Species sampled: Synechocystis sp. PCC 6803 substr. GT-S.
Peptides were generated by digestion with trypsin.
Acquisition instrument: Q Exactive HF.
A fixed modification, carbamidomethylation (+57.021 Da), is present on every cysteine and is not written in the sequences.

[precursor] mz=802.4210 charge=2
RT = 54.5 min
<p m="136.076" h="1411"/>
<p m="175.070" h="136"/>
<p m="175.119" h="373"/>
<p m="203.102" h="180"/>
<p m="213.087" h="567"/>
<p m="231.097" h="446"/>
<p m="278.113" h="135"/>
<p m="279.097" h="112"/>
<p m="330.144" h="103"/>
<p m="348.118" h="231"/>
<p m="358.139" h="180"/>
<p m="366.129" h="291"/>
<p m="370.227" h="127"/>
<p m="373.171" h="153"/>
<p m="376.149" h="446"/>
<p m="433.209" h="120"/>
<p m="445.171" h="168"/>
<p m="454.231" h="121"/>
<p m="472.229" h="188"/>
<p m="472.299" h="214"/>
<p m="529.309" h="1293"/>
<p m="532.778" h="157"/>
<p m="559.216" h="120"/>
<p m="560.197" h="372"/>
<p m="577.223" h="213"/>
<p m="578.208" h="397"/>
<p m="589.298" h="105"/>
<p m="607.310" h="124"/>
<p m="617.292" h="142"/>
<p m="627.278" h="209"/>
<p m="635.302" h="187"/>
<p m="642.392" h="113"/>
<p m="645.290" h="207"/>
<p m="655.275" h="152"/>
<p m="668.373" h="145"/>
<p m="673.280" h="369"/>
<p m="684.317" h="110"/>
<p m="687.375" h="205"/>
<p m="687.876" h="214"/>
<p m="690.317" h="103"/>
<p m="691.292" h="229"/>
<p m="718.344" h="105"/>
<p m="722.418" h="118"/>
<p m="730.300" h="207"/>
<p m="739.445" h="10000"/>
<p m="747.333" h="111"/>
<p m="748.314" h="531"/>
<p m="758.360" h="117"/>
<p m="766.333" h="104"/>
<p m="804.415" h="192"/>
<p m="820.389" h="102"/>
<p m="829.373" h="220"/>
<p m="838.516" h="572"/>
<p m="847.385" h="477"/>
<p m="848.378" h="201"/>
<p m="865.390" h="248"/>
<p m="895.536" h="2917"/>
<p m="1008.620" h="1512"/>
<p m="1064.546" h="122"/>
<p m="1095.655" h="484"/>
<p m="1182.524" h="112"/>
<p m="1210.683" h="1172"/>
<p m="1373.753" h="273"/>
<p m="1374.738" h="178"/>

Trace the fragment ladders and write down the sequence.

The uncharged mass of the precursor at m/z 802.4210 (2+) is 1602.827 Da.

The y ions, taken from the C-terminus, build up from water plus a proton (19.018):
y1 175.119: +156.101 = R
y ion 529.309: +354.190 = a stretch that the mass alone does not identify
y ion 642.392: +113.083 = L/I
y ion 739.445: +97.053 = P
y ion 838.516: +99.071 = V
y ion 895.536: +57.020 = G
y ion 1008.620: +113.084 = L/I
y ion 1095.655: +87.035 = S
y ion 1210.683: +115.028 = a gap consistent with D
y ion 1373.753: +163.070 = Y
Subtract the last y ion from the whole peptide (MH+): 230.08 = a gap, perhaps E + T

The b-ion series, read from the N-terminus, with a start of 1.007 (one proton):
b2 231.097: +230.090 = a gap, perhaps E + T, or M + V
b ion 766.333: +535.236 = a stretch that the mass alone does not identify
b ion 865.390: +99.057 = V

From these steps alone: (230.090 Da)Y(115.028 Da)SLGVPL(354.190 Da)R. I and L are not distinguished.

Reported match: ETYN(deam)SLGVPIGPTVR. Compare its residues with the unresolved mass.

- ET: calculated 230.090, observed 230.090
- N(deam): calculated 115.027, observed 115.028
- GPTV: calculated 354.190, observed 354.190
The whole peptide comes to 1602.825 Da, against 1602.827 measured.

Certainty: near certain
Fragment annotation: y7 = 739.445, y9 = 895.536, y10 = 1008.620, Imm-Y = 136.076, y5 = 529.309, y12 = 1210.683, y8 = 838.516, b2-H2O = 213.087, b7-H2O = 748.314, y11 = 1095.655, b8-H2O = 847.385, b2 = 231.097, b3-H2O = 376.149, b5-H2O = 578.208, y1 = 175.119, int. YN(deam)S = 366.129, y13 = 1373.753, b8 = 865.390, int. YN(deam)S-H2O = 348.118, b6-H2O = 691.292, y13++ isotope = 687.876, y13++ = 687.375, a2 = 203.102, int. N(deam)SLG = 373.171, y7++ = 370.227, y7-NH3 = 722.418, y6 = 642.392, int. YN(deam) = 279.097, b7 = 766.333